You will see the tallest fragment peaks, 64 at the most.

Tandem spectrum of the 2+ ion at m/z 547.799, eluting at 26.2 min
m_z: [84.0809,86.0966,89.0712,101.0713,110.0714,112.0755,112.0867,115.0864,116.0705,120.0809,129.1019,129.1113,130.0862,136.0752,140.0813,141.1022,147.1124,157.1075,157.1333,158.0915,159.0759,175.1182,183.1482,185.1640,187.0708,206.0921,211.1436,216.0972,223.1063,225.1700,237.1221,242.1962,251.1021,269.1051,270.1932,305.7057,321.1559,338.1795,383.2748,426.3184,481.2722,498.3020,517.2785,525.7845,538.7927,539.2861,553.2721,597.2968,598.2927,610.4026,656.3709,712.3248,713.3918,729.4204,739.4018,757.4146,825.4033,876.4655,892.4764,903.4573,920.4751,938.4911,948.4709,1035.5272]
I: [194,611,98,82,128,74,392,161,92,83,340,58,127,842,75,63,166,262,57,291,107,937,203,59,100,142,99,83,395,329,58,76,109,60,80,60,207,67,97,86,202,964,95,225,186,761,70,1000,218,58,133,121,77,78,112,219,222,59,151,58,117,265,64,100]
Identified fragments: 597.2968 = y5, 498.3020 = b4, 175.1182 = y1, 136.0752 = immonium Y, 539.2861 = precursor-NH3 2+, 86.0966 = immonium L/I, 112.0867 = immonium R-NH3, 158.0915 = y1-NH3, 938.4911 = y8, 157.1075 = y1-H2O, 825.4033 = y7, 757.4146 = b7, 321.1559 = y2-NH3, 481.2722 = b4-NH3, 538.7927 = precursor-H2O 2+, 656.3709 = b6, 712.3248 = y6, 920.4751 = b8, 739.4018 = b7-H2O, 159.0759 = internal-TG, 383.2748 = b3, 270.1932 = b2, 729.4204 = a7, 242.1962 = a2, 338.1795 = y2, 129.1113 = a1, 903.4573 = b8-NH3
Leading candidate: RLIDTGTYR (confidence 99%)
Modified residues: none | Molecular formula: C47H79N15O15 | Calculated monoisotopic mass: 1093.5880 Da | Share of listed intensity explained: 65% | Bonds covered: 7 of 8 | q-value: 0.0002 | From protein: Small ribosomal subunit protein uS13 (rpsM, A0A0K2G9N0) | Species: Nitrospira moscoviensis | Measured neutral mass: 1093.583 Da | Order taken from the database: T5-G6

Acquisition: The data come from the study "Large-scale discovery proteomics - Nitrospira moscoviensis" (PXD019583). organism=Nitrospira moscoviensis. Proteins were digested with trypsin. Measurements were performed with Q Exactive as the instrument.